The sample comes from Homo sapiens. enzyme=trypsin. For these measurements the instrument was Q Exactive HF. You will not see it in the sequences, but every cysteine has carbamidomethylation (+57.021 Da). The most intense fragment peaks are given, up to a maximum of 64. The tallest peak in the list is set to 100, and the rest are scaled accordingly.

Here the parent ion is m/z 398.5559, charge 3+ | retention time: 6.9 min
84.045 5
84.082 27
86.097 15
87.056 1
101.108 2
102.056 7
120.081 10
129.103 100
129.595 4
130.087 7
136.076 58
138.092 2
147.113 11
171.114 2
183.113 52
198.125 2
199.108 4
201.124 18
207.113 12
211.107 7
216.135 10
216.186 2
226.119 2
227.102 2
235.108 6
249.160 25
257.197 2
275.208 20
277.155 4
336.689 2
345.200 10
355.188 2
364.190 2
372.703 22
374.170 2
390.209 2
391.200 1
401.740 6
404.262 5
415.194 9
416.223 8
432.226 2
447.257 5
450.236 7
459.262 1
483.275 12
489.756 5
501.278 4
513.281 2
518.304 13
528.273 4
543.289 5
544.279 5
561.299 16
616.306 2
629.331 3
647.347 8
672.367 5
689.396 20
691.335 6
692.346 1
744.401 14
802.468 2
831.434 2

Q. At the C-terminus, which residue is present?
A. Lysine [K].

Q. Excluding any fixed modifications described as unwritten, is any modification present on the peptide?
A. None.

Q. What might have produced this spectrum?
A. EVYIKNGDKK [very high, 99%]

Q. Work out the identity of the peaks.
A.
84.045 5 imm. E-18
84.082 27 imm. K-17
86.097 15 imm. L/I
87.056 1 imm. N
101.108 2 imm. K
102.056 7 a1
120.081 10 none
129.103 100 y1-18
129.595 4 y2-17(2+)
130.087 7 y1-17
136.076 58 imm. Y
138.092 2 none
147.113 11 y1
171.114 2 none
183.113 52 none
198.125 2 none
199.108 4 none
201.124 18 a2
207.113 12 none
211.107 7 b2-18
216.135 10 none
216.186 2 none
226.119 2 none
227.102 2 none
235.108 6 none
249.160 25 none
257.197 2 y2-18
275.208 20 y2
277.155 4 none
336.689 2 y6-17(2+)
345.200 10 y6(2+)
355.188 2 none
364.190 2 a3
372.703 22 none
374.170 2 b3-18
390.209 2 none
391.200 1 none
401.740 6 y7(2+)
404.262 5 none
415.194 9 KNGD internal
416.223 8 none
432.226 2 none
447.257 5 y4
450.236 7 none
459.262 1 none
483.275 12 y8(2+)
489.756 5 none
501.278 4 none
513.281 2 none
518.304 13 none
528.273 4 none
543.289 5 y5-18
544.279 5 y5-17
561.299 16 y5
616.306 2 none
629.331 3 none
647.347 8 none
672.367 5 y6-17
689.396 20 y6
691.335 6 none
692.346 1 none
744.401 14 none
802.468 2 none
831.434 2 none

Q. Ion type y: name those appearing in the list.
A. y1, y2, y4, y5, y6, y7 and y8.

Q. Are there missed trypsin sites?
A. Total missed: 2 (after K5 and K9).